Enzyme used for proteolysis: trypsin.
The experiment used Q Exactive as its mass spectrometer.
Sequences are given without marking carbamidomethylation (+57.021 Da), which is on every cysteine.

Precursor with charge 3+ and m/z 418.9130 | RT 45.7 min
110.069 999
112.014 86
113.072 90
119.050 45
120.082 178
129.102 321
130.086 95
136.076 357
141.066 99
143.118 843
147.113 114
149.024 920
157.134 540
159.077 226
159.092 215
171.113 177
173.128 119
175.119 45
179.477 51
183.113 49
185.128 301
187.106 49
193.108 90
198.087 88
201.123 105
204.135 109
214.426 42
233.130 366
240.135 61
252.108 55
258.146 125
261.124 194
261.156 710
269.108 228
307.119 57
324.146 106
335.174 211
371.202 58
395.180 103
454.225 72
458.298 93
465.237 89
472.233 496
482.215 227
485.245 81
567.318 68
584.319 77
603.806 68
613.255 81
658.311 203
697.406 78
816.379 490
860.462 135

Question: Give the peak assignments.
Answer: {"147.11": "y1", "371.20": "y3", "485.25": "y4", "584.32": "y5", "697.41": "y6", "860.46": "y7", "185.13": "b2", "129.10": "y1-H2O", "130.09": "y1-NH3", "157.13": "a2", "110.07": "immonium H", "136.08": "immonium Y"}

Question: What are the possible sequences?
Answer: ALIPYLVNHSK
Est. probability: 99%
Probable second peptide in the scan: ASGILSAWHMGK (3+), giving b2 159.08, y2 204.14, y3 335.17, y4 472.23, y5 658.31, y7 816.38